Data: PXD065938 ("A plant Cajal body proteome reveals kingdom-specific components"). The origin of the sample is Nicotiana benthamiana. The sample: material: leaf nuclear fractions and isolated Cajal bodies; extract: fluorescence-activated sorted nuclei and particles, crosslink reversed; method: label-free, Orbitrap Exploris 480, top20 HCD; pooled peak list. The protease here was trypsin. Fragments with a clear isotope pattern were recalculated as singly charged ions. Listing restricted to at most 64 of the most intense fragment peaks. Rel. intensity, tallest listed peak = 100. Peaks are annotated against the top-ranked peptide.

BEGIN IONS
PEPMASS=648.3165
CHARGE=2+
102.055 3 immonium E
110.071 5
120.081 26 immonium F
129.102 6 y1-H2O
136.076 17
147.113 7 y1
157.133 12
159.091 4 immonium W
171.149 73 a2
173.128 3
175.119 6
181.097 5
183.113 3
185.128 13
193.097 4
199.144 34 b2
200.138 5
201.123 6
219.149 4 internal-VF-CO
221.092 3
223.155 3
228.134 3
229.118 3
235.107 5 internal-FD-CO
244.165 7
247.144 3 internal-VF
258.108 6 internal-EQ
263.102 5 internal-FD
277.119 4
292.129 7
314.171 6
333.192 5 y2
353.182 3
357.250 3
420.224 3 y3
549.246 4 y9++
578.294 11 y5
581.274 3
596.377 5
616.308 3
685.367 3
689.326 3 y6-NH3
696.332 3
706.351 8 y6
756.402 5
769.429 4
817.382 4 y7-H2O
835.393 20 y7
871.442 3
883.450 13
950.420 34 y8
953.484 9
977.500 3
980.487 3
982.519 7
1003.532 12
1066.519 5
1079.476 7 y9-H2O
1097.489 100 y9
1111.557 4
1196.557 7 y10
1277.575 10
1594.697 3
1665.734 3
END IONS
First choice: VVFDEQTGSWK
Chance of being right: 99%
Theoretical neutral mass: 1294.6194 Da
Precursor mass error: -0.7 ppm
Matched intensity: 63%
Bond coverage: 9 of 10
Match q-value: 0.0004
Neutral mass: 1294.618 Da
Residues the ladder does not order: T7-G8